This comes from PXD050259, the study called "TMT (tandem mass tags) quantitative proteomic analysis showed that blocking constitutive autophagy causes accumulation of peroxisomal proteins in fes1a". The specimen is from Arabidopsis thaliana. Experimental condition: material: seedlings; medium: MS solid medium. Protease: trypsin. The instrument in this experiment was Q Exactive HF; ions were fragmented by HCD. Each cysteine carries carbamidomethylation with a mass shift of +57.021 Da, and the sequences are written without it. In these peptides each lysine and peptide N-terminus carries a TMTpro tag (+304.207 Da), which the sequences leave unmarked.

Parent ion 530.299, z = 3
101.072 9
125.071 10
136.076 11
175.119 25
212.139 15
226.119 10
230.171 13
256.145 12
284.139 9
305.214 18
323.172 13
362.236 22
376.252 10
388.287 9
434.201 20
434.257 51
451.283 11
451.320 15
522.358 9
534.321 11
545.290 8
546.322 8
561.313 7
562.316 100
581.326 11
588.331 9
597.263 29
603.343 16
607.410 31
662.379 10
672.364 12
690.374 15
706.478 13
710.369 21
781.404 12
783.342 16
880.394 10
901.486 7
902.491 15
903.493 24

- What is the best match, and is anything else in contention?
  EFEAATNAK (0.99)

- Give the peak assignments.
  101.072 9 unknown
125.071 10 unknown
136.076 11 unknown
175.119 25 unknown
212.139 15 unknown
226.119 10 unknown
230.171 13 unknown
256.145 12 unknown
284.139 9 unknown
305.214 18 intact tag
323.172 13 unknown
362.236 22 unknown
376.252 10 unknown
388.287 9 unknown
434.201 20 unknown
434.257 51 b1
451.283 11 unknown
451.320 15 y1
522.358 9 y2
534.321 11 unknown
545.290 8 unknown
546.322 8 unknown
561.313 7 unknown
562.316 100 unknown
581.326 11 b2
588.331 9 unknown
597.263 29 unknown
603.343 16 unknown
607.410 31 unknown
662.379 10 unknown
672.364 12 unknown
690.374 15 unknown
706.478 13 unknown
710.369 21 b3
781.404 12 b4
783.342 16 unknown
880.394 10 unknown
901.486 7 unknown
902.491 15 unknown
903.493 24 unknown

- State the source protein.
  TSA1-like protein (NAI2, Q9LSB4), residues 459 to 467; number of other genes with the same peptide: 2.

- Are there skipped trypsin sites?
  No.

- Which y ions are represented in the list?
  y1 and y2.